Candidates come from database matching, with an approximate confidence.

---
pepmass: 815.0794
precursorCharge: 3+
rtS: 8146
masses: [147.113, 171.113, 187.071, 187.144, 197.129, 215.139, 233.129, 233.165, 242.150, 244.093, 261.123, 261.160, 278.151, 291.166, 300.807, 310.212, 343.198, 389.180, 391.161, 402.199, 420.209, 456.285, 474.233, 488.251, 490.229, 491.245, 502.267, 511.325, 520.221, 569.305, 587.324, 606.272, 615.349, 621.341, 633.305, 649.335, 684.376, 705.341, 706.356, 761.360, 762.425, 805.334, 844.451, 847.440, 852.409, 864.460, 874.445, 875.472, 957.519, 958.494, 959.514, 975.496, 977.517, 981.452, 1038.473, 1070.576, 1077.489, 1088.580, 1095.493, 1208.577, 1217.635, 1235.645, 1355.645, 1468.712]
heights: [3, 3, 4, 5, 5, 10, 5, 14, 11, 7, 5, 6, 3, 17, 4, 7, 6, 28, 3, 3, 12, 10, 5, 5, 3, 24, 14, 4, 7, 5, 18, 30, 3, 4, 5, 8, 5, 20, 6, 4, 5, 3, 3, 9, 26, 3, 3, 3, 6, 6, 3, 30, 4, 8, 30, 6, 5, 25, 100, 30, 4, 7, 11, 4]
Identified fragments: y(1) 147.113, y(3) 291.166, y(4) 420.209, y(5) 491.245, y(6) 606.272, y(7) 705.341, y(8) 852.409, y(9) 981.452, y(10) 1038.473, y(11) 1095.493, y(12) 1208.577, y(13) 1355.645, b(2) 215.139, b(4) 456.285, b(5) 587.324, b(6) 684.376, b(7) 847.440, b(8) 975.496, b(9) 1088.580, b(10) 1235.645, y(4)-H2O 402.199, y(11)-H2O 1077.489, b(2)-H2O 197.129, b(3)-H2O 310.212, b(5)-H2O 569.305, b(9)-H2O 1070.576, b(10)-H2O 1217.635, a(2) 187.144, internal IG 171.113, internal GE 187.071, internal PY-CO 233.129, internal LF-CO 233.165, internal LQ 242.150, internal GGE 244.093, internal PY 261.123, internal LF 261.160, internal TLQ 343.198, internal PYQ 389.180, internal GGEF 391.161, internal PYQL 502.267, internal QMPY 520.221, internal PYQLF 649.335
First choice: LTLQMPYQLFIGGEFVDAEGSK
Reliability: very high, 99%
Mods: none
Molecular formula: C112H171N25O34S
Calculated mass: 2442.2141 Da
Mass error: +0.9 ppm
Bond coverage: 18 of 21
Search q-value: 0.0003
Taxon: Rattus norvegicus

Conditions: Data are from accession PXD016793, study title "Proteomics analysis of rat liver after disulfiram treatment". Organism: Rattus norvegicus. Sample conditions: strain: Sprague-Dawley; material: liver; treatment: disulfiram; dose: 100 mg/kg body weight; medium: standard diet; time: 12 weeks. Cleaved with trypsin. Instrument: Q Exactive; fragmentation: HCD.